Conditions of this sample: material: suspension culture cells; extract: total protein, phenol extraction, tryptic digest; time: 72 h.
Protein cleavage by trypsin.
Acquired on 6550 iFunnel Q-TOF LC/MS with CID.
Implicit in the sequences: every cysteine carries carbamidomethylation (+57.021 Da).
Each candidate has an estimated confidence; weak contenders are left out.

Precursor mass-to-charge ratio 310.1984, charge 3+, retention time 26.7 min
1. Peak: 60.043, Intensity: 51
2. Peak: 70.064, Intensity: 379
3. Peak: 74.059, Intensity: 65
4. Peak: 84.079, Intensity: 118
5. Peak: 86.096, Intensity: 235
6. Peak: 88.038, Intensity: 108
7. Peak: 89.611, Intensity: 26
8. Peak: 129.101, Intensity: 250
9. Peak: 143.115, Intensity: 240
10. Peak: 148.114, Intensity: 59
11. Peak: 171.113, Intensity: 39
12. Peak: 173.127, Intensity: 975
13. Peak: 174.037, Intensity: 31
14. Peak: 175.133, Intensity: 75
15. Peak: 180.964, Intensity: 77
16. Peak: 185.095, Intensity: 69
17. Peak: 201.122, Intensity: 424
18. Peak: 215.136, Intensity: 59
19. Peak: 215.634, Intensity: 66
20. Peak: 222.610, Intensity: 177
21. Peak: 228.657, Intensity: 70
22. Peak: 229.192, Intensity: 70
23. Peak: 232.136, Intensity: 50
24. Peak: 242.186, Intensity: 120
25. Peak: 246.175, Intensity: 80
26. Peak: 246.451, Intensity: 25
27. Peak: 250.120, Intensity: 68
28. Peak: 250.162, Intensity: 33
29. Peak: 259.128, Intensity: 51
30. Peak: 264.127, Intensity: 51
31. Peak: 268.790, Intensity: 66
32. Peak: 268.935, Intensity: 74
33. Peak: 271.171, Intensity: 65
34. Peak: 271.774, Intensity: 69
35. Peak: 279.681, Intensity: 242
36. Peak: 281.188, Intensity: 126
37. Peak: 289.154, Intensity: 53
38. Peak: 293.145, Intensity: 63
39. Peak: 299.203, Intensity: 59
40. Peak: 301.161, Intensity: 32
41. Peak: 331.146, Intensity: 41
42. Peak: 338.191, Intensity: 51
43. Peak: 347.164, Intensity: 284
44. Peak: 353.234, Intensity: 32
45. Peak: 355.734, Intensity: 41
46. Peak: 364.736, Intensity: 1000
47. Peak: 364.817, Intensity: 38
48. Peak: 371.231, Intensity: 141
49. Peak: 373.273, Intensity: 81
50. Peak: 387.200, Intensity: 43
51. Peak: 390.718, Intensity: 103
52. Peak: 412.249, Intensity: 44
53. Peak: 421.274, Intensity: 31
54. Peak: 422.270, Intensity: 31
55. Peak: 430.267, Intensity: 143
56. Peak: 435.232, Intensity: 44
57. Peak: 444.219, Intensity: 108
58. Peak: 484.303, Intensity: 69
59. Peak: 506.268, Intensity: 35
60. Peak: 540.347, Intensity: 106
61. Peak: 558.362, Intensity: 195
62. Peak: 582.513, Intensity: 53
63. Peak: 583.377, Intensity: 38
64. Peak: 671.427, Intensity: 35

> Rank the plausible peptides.
SLGLKPSVK
Confidence in the match: strong, 95%
Lower-ranked matches: none

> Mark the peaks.
60.043 a1, 70.064 Imm-P, 74.059 y1 2+, 84.079 Imm-K-NH3, 86.096 Imm-L/I, 129.101 y1-H2O, 143.115 internal-LG-CO, 171.113 internal-LG, 173.127 a2, 201.122 b2, 215.634 y4 2+, 242.186 internal-LK, 246.175 y2, 250.162 b5 2+, 271.171 y5-NH3 2+, 279.681 y5 2+, 281.188 y8 3+, 299.203 internal-GLK, 355.734 y7-H2O 2+, 364.736 y7 2+, 371.231 b4, 412.249 y4-H2O, 421.274 y8 2+, 430.267 y4, 540.347 y5-H2O, 558.362 y5, 671.427 y6